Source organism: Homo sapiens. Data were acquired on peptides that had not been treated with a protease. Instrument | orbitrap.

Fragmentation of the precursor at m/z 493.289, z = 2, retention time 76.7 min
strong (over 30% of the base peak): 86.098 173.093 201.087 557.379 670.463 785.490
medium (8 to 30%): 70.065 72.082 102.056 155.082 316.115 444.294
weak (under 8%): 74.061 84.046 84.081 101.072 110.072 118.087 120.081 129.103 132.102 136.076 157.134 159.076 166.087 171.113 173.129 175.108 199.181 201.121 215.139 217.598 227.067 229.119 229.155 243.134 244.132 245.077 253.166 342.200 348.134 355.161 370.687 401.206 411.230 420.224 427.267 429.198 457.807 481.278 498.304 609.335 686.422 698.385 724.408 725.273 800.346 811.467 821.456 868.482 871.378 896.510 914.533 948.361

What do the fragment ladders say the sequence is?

Precursor m/z = 493.289, charge = 2+, neutral mass = 984.563 Da.

Take water plus a proton (19.018) as the start and read the y series from the C-terminus:
y1 118.087: +99.069 = V
y2 175.108: +57.021 = G
y4 444.294: +269.186 = a gap consistent with L/I + R
y5 557.379: +113.085 = L/I
y6 670.463: +113.084 = L/I
y7 785.490: +115.027 = D
y8 914.533: +129.043 = E
Delta mass, final y ion to intact peptide (MH+): 71.04 = A

Stepping through the b ions from the N-terminus, beginning from a proton (1.007):
b2 201.087: +200.080 = a gap consistent with A + E, or C + P
b3 316.115: +115.028 = D
b4 429.198: +113.083 = L/I
b6 698.385: +269.187 = a gap consistent with L/I + R
b7 811.467: +113.082 = L/I
Delta mass, final b ion to full peptide (MH+ minus water): 156.09 = a gap consistent with R, or G + V

Given the precursor mass, the b ion at 698.385 and the y ion at 444.294 break bonds that are 156.10 apart: R

Answer: the peptide is AEDLLRIGV, with calculated mass 984.560 Da. These steps cannot tell L from I.

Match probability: 0.99
Fragment ions:
118.087  y1+ +V
175.108  y2+ +G
444.294  y4+ +RI
557.379  y5+ +L
670.463  y6+ +L
785.490  y7+ +D
914.533  y8+ +E
201.087  b2+ +AE
316.115  b3+ +D
429.198  b4+ +L
698.385  b6+ +LR
811.467  b7+ +I
427.267  y4-NH3+
173.093  a2+
401.206  a4+
171.113  int(IG)
227.067  int(ED-H2O)
229.119  int(DL)
245.077  int(ED)
342.200  int(DLL)
498.304  int(DLLR)
72.082  imm. V
84.046  imm. E-H2O
86.098  imm. L/I
102.056  imm. E